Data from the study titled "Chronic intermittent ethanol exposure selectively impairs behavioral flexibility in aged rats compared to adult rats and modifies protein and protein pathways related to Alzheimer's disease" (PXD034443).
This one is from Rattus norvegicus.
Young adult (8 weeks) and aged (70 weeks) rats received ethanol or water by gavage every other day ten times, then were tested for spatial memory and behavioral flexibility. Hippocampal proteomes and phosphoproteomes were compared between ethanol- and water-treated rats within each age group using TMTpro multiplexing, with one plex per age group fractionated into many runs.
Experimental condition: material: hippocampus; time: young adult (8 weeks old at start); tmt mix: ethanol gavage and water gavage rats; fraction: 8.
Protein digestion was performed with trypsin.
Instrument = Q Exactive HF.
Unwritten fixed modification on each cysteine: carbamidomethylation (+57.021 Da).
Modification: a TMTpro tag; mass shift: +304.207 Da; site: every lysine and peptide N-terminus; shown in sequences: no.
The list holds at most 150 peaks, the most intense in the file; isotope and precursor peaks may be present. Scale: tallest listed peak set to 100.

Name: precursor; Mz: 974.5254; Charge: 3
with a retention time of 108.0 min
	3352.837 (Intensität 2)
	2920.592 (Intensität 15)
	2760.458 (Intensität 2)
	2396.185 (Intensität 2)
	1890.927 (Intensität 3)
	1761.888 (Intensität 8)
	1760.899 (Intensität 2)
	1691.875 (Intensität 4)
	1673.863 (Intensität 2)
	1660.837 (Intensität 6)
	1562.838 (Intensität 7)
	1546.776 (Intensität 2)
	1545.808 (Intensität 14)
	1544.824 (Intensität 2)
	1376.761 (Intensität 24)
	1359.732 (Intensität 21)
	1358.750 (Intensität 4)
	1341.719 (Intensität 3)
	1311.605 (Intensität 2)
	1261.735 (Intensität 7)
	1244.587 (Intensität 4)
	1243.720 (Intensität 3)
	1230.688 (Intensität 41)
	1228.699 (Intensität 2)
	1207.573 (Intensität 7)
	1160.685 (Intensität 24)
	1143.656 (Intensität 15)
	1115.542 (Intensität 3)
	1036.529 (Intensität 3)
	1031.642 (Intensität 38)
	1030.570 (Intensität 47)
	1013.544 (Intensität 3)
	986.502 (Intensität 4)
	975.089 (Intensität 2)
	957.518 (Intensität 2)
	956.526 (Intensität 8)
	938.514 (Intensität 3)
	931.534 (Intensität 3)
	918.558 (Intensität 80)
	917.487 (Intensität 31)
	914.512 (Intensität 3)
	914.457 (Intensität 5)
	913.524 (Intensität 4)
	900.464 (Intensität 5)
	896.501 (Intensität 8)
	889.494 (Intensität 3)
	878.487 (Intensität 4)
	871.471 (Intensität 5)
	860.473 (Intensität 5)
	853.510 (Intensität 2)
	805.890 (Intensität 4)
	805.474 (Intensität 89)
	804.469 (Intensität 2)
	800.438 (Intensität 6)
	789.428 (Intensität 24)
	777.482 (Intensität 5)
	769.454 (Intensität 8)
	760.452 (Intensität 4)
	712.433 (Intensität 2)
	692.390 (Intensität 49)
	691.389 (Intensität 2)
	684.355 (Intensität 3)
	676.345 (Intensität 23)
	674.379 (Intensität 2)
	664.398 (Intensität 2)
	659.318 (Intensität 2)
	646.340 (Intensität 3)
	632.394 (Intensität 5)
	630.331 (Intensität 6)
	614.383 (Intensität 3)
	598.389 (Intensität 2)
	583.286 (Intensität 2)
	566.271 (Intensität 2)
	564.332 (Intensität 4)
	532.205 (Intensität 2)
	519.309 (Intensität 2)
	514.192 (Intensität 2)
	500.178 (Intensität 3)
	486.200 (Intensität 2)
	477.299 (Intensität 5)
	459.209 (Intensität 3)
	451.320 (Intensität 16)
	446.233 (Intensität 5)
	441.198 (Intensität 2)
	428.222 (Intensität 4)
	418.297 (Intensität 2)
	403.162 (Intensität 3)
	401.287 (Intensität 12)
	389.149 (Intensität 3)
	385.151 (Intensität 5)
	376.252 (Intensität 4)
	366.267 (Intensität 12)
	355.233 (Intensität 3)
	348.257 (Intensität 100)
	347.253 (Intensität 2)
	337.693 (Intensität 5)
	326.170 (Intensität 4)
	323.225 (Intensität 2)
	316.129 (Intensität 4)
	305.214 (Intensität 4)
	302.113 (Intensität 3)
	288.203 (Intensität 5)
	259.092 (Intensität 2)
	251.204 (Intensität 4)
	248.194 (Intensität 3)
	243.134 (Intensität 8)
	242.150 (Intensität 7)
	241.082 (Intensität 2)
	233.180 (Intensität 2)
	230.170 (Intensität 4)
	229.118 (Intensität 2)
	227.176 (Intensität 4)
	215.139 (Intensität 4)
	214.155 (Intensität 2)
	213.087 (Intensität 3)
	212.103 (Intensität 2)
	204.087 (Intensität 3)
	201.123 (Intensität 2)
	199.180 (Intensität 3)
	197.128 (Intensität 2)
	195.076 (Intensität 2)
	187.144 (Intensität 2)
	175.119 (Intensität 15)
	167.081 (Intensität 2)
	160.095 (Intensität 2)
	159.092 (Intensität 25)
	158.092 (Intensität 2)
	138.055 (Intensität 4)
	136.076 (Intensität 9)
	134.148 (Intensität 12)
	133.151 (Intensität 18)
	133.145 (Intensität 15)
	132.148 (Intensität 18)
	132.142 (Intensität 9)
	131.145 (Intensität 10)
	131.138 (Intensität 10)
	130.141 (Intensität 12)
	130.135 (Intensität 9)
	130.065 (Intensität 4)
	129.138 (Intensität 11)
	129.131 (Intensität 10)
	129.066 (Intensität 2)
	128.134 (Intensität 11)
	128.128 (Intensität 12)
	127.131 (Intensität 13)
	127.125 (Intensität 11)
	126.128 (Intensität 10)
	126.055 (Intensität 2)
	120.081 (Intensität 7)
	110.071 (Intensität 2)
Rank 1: ATSQLLLETDWESILQICDLIR 99%
Modifications: only the fixed ones
Formula: C123[13C]7H214N30[15N]2O41S
Monoisotopic mass: 2920.5541 Da
Precursor mass error: +0.1 ppm
Backbone bonds with an ion: 20 of 21
Source protein: Hepatocyte growth factor-regulated tyrosine kinase substrate (Hgs, Q9JJ50)
Residues: 15-36
Species: Rattus norvegicus
Observed mass: 2920.554 Da
Ion assignments:
- y1, 175.119
- y2, 288.203
- y3, 401.287
- y5, 676.345
- y6, 789.428
- y7, 917.487
- y8, 1030.570
- y9, 1143.656
- y10, 1230.688
- y11, 1359.732
- y12, 1545.808
- y13, 1660.837
- y14, 1761.888
- y15, 1890.927
- b1, 376.252
- b2, 477.299
- b3, 564.332
- b4, 692.390
- b5, 805.474
- b6, 918.558
- b7, 1031.642
- b8, 1160.685
- b9, 1261.735
- b10, 1376.761
- b11, 1562.838
- b12, 1691.875
- y1-NH3, 158.092
- y5-NH3, 659.318
- y7-NH3, 900.464
- y8-NH3, 1013.544
- y11-H2O, 1341.719
- b4-H2O, 674.379
- b9-H2O, 1243.720
- b10-H2O, 1358.750
- b11-H2O, 1544.824
- b12-H2O, 1673.863
- b13-H2O, 1760.899
- a1, 348.257
- a4, 664.398
- a5, 777.482
- internal LL-CO, 199.180
- internal SI, 201.123
- internal QL-CO, 214.155
- internal LE-CO, 215.139
- internal LL, 227.176
- internal DL, 229.118
- internal QL, 242.150
- internal LE, 243.134
- internal DW, 302.113
- internal WE, 316.129
- internal QLL, 355.233
- internal TDW-H2O, 385.151
- internal ICD, 389.149
- internal TDW, 403.162
- internal LETD, 459.209
- internal ETDW, 532.205
- immonium W, 159.092
- tag ion, 305.214
- tag reporter, 126.128
- tag reporter, 127.125
- tag reporter, 127.131
- tag reporter, 128.128
- tag reporter, 128.134
- tag reporter, 129.131
- tag reporter, 129.138
- tag reporter, 130.135
- tag reporter, 130.141
- tag reporter, 131.138
- tag reporter, 131.145
- tag reporter, 132.142
- tag reporter, 132.148
- tag reporter, 133.145
- tag reporter, 133.151
- tag reporter, 134.148
- immonium W 13C, 160.095